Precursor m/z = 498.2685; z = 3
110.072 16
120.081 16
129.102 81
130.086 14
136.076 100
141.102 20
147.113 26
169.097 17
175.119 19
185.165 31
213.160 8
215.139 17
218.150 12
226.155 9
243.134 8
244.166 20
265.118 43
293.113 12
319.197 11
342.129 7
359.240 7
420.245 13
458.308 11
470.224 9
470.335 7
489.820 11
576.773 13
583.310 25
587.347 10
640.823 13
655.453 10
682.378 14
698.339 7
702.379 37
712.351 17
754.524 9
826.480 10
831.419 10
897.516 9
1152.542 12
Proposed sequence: VIKPEDVEYTTAK
Certainty: 99%
Modifications: none; Molecular formula: C67H109N15O23; Precursor mass error: +1.1 ppm; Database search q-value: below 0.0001; Protein's organism: Ectocarpus siliculosus
Ion assignments: 136.076 Imm-Y, 129.102 y(1)-18, 265.118 internal YT, 185.165 a(2), 147.113 y(1), 583.310 y(5), 712.351 y(6), 682.378 b(6), 130.086 y(1)-17, 640.823 y(11)(2+), 420.245 y(4), 576.773 y(10)(2+), 1152.542 y(10), 218.150 y(2), 293.113 internal EY, 319.197 y(3), 226.155 internal KP, 470.224 internal KPED, 213.160 b(2), 342.129 internal PED

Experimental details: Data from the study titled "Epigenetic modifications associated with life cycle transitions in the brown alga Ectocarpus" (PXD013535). Sampled organism(s): Ectocarpus siliculosus. Sample details: strain: Ec32; material: histones from isolated nuclei; extract: acid-extracted histones, SDS-PAGE gel band, protease digest. The proteins underwent trypsin digestion. The fragmentation method was HCD, and the measurements were made on Q Exactive HF-X.